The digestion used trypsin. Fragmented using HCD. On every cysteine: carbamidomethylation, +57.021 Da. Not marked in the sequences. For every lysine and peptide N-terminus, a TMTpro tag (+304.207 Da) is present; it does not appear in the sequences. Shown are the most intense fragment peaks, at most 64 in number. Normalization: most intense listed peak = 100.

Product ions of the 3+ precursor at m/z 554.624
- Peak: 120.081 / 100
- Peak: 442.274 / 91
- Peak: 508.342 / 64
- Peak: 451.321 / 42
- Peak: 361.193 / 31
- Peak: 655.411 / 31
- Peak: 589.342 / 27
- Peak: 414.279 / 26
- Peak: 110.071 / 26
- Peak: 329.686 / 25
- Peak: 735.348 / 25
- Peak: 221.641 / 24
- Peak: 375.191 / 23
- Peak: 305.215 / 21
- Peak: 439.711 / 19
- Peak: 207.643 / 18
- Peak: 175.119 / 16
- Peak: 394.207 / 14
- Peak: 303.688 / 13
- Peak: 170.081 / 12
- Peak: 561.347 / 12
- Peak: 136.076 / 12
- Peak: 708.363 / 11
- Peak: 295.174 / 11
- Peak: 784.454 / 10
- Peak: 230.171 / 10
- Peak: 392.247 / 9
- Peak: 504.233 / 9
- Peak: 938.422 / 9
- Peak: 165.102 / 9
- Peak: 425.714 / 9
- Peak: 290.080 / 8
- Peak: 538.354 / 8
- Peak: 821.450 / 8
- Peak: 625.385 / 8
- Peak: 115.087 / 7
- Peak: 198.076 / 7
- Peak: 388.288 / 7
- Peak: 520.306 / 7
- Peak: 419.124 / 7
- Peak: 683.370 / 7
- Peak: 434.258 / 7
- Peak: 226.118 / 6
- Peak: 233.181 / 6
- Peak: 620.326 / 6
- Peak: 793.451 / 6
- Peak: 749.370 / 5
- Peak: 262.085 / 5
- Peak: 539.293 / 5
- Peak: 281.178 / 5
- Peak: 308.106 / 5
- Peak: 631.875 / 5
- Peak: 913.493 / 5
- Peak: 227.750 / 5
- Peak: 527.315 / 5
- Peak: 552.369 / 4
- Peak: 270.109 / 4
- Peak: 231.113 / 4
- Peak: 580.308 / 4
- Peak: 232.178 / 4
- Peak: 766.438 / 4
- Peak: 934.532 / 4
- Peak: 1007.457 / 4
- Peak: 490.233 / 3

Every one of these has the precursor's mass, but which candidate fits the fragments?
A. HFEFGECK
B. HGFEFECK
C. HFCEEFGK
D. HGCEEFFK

Option C.

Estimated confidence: 99%
Labelled peaks:
  120.08 imm(F)
  442.27 b1
  508.34 y2
  451.32 y1
  655.41 y3
  589.34 b2
  414.28 a1
  110.07 imm(H)
  221.64 b1 2+
  375.19 b3 2+
  305.22 cleaved tag
  439.71 b4 2+
  561.35 a2
  295.17 b2 2+
  784.45 y4
  504.23 b5 2+
  290.08 int. CE
  419.12 int. CEE
  749.37 b3
  262.09 int. CE-CO
  308.11 int. FC
  913.49 y5
  766.44 y4-H2O
  1007.46 b5